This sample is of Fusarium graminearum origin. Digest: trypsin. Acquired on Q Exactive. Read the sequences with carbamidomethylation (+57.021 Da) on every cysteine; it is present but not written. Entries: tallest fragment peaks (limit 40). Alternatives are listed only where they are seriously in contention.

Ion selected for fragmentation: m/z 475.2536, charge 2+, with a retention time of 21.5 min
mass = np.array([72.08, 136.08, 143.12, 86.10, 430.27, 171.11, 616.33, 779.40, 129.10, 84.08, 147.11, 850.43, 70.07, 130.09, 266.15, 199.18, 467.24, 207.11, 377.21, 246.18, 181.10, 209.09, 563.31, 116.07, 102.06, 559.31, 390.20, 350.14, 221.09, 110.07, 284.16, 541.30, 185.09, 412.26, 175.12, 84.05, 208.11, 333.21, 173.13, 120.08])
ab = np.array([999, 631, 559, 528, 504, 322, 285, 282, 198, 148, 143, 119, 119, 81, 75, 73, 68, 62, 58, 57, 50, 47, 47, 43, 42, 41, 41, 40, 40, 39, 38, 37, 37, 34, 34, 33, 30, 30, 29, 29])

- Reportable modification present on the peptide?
  None to report.

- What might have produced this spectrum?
  VAYGEPSVK
Probability correct: 99%
Other candidates: none found

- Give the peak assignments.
  - 72.08: immonium V
- 136.08: immonium Y
- 143.12: a2
- 430.27: y4
- 171.11: b2
- 616.33: y6
- 779.40: y7
- 129.10: y1-H2O
- 84.08: immonium K-NH3
- 147.11: y1
- 850.43: y8
- 70.07: immonium P
- 130.09: y1-NH3
- 266.15: internal PSV-H2O
- 246.18: y2
- 102.06: immonium E
- 559.31: y5
- 390.20: y7++
- 350.14: internal YGE
- 221.09: internal YG
- 284.16: internal PSV
- 541.30: y5-H2O
- 185.09: internal PS
- 412.26: y4-H2O
- 84.05: immonium E-H2O
- 333.21: y3

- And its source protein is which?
  NAD-dependent epimerase/dehydratase domain-containing protein (FUG_LOCUS202761, A0A2H3H007, Gibberella zeae), residues 119 to 127.